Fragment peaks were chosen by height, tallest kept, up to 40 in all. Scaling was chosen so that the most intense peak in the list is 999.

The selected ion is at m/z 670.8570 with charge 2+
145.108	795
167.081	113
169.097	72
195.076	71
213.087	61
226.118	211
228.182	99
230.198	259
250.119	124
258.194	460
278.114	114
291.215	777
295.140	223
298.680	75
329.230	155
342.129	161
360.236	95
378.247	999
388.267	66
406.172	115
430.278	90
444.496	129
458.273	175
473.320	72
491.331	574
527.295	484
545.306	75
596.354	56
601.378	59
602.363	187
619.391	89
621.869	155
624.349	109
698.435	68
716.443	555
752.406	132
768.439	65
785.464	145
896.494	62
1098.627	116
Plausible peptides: {"[iTRAQ4plex]-LAES[Phospho]PQLSK[iTRAQ4plex]": 0.99}
Modifications: an iTRAQ 4-plex tag on the N-terminus, phosphorylation on S4 and an iTRAQ 4-plex tag on K9 | Elemental formula: C50[13C]6H98N13[15N]2O20P | Calculated mass: 1339.6992 Da | Backbone bonds with an ion: 8 of 8 | Species: Homo sapiens | Neutral mass: 1339.699 Da
Fragment assignments: 291.215 = y1, 378.247 = y2, 491.331 = y3, 619.391 = y4, 716.443 = y5, 258.194 = b1, 329.230 = b2, 458.273 = b3, 360.236 = y2-H2O, 473.320 = y3-H2O, 601.378 = y4-H2O, 602.363 = y4-NH3, 698.435 = y5-H2O, 785.464 = y6-H3PO4, 527.295 = b4-H3PO4, 624.349 = b5-H3PO4, 752.406 = b6-H3PO4, 230.198 = a1, 430.278 = a3, 621.869 = precursor-H3PO4++, 226.118 = internal PQ, 145.108 = cleaved tag

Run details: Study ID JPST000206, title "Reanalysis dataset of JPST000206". Species sampled: Homo sapiens. Conditions of this sample: strain: HCT116; material: cells; extract: IMAC phosphopeptide enrichment; itraq mix: metastatic clone (116, 117) and non-metastatic parent clone (114, 115). The enzyme used for digestion was trypsin. Recorded on LTQ Orbitrap Velos.